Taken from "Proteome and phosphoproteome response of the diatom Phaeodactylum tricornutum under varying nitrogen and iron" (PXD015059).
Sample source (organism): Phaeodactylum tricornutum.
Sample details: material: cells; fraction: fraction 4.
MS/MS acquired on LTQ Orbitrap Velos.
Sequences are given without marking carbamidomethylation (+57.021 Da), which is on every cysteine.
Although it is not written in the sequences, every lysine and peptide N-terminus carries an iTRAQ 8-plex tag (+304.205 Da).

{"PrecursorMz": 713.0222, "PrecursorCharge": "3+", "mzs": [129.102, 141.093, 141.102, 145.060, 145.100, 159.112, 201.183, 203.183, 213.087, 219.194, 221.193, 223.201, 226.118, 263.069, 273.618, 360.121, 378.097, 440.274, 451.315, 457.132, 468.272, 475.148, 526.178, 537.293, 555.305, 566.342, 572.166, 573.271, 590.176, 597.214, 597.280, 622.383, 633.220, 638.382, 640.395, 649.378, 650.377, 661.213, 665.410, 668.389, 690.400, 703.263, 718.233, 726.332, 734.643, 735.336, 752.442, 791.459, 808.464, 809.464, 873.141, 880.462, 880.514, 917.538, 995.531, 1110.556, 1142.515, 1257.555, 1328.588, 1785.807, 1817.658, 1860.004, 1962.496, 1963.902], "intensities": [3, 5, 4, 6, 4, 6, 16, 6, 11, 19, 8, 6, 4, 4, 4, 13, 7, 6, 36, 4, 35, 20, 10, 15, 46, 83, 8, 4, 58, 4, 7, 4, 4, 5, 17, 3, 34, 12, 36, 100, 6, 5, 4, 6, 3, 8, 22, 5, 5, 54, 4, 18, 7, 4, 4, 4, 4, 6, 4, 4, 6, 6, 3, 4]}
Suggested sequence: YSLPDM[Oxidation]DDAGSVDK - 0.98
PTMs: oxidation on M6
Chemical formula: C77[13C]14H145N21[15N]2O33S
Precursor mass error: -2.7 ppm
Explained intensity: 77%
Cleavages seen: 12 of 13
Neutral mass: 2136.045 Da
Order not fixed by the main ion series: P4-D5
Identified fragments:
145.06: int. GS
213.09: int. PD
263.07: int. DM[Oxidation]
360.12: int. PDM[Oxidation]
378.10: int. DM[Oxidation]D
440.27: a1
451.32: y1
468.27: b1
475.15: int. PDM[Oxidation]D
537.29: b2-H2O
555.31: b2
566.34: y2
590.18: int. PDM[Oxidation]DD
640.40: a3
650.38: b3-H2O
661.21: int. PDM[Oxidation]DDA
665.41: y3
668.39: b3
726.33: y11-H2O^2+
735.34: y11^2+
752.44: y4
791.46: y5-H2O
809.46: y5
880.46: b5
995.53: y7
1110.56: y8
1142.52: b7
1257.56: b8
1328.59: b9